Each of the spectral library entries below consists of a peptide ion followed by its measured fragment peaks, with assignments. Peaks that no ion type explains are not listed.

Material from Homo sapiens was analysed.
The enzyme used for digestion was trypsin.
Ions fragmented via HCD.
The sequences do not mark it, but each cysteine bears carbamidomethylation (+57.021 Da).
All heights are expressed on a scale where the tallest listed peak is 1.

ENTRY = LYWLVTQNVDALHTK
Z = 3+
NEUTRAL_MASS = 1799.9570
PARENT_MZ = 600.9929
#mass/charge;I(rel);ion
110.072;0.076;imm(H)
129.102;0.049;y1-H2O
136.076;1.000;imm(Y)
147.112;0.059;y1
159.092;0.483;imm(W)
185.165;0.087;LV-CO internal
201.123;0.052;VT internal
213.160;0.062;LV internal
230.114;0.117;TQ internal
239.114;0.082;HT internal
248.160;0.106;y2
249.160;0.793;a2
272.175;0.385;WL-CO internal
277.155;0.183;b2
300.171;0.298;WL internal
322.154;0.044;YW-CO internal
344.156;0.061;TQN internal
350.149;0.134;YW internal
367.208;0.109;y3-H2O
385.219;0.170;y3
399.240;0.052;WLV internal
437.211;0.051;DALH internal
443.224;0.037;VTQN internal
463.233;0.200;b3
498.305;0.077;y4
504.264;0.050;y9-H2O++
504.759;0.058;y9-NH3++
554.790;0.046;y10-H2O++
563.796;0.080;y10++
569.341;0.191;y5
576.319;0.045;b4
666.360;0.077;y6-H2O
684.367;0.395;y6
783.437;0.128;y7
880.458;0.051;y8-NH3
897.479;0.219;y8
1008.517;0.061;y9-NH3
1025.539;0.048;y9
1126.585;0.212;y10
1225.646;0.109;y11
$$$$
ID confidence: near certain, 99%

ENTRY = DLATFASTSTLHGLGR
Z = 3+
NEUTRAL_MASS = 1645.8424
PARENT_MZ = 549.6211
#mass/charge;I(rel);ion
110.072;0.031;imm(H)
120.081;0.205;imm(F)
159.077;0.017;AS internal
171.076;0.014;ST-H2O internal
173.093;0.032;AT internal
175.119;0.070;y1
189.087;0.027;ST internal
191.118;0.033;FA-CO internal
201.123;1.000;a2
219.112;0.031;FA internal
221.128;0.127;TF-CO internal
228.133;0.016;GLG internal
229.118;0.469;b2
231.112;0.021;TF-H2O internal
232.140;0.076;y2
249.123;0.086;TF internal
270.156;0.015;y5++
300.156;0.087;b3
345.227;0.016;y3
383.192;0.069;b4-H2O
401.204;0.028;b4
402.246;0.286;y4
462.256;0.016;y9-H2O++
514.777;0.069;y10++
539.305;0.312;y5
623.830;0.030;y12++
652.392;0.118;y6
753.437;0.090;y7
840.468;0.147;y8
941.516;0.089;y9
1028.560;0.146;y10
1099.588;0.059;y11
$$$$
ID confidence: near certain, 99%